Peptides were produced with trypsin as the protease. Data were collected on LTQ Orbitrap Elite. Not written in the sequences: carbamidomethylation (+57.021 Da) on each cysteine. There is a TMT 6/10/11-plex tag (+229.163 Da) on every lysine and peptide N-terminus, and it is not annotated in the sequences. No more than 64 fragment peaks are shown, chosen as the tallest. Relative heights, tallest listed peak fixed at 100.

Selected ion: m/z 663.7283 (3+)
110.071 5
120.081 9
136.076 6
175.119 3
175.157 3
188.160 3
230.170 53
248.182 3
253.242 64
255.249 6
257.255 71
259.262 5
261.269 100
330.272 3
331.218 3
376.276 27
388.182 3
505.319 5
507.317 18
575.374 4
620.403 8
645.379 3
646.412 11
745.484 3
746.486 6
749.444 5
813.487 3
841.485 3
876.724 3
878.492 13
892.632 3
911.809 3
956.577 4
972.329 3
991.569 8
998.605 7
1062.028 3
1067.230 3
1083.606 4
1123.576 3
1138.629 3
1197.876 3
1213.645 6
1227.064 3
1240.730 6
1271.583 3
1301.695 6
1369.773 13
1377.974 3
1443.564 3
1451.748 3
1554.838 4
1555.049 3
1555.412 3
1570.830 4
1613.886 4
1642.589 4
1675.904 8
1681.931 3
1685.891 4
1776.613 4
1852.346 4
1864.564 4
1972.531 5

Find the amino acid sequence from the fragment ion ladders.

Precursor record: m/z 663.7283 | charge 3+ | neutral mass 1988.163 Da.

From a start of water plus a proton (19.018), the y ions read from the C-terminal end:
y1 376.276: +357.258 = K(+229.16)
y2 507.317: +131.041 = M
y3 620.403: +113.086 = L/I
y4 749.444: +129.041 = E
y5 878.492: +129.048 = E
y6 991.569: +113.077 = L/I
y7 1138.629: +147.060 = F
y8 1301.695: +163.066 = Y
From: last y ion; to: whole peptide (MH+); difference: 687.48 = a gap that may be K(+229.16) + T, after taking off the terminal +229.16 (this step gives no order)

The b series goes from the N-terminus, and its starting value is a proton (1.007):
b1 331.218: +330.211 = T with the terminal +229.16
b 998.605: +667.387 = a gap that this step does not resolve
b 1240.730: +242.125 = a gap that may be E + L/I (this step gives no order)
b 1369.773: +129.043 = E
b 1613.886: +244.113 = a gap that may be F + P, or L/I + M (this step gives no order)
Last b -> MH+ - H2O (whole peptide): 357.27 = K(+229.16)

Across the two ladders, b 331.218 to the complement of y 1301.695: 357.26 = K(+229.16)

We match the spectrum to TKYFIEEIMK, calculated mass 1988.163 Da. The steps do not tell L from I, so the letters chosen there are not shown by the ladders.

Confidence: near certain
Annotation: 376.276: y1+, 507.317: y2+, 620.403: y3+, 749.444: y4+, 878.492: y5+, 991.569: y6+, 1138.629: y7+, 1301.695: y8+, 331.218: b1+, 998.605: b4+, 1240.730: b6+, 1369.773: b7+, 1613.886: b9+, 120.081: immonium F, 136.076: immonium Y, 230.170: intact tag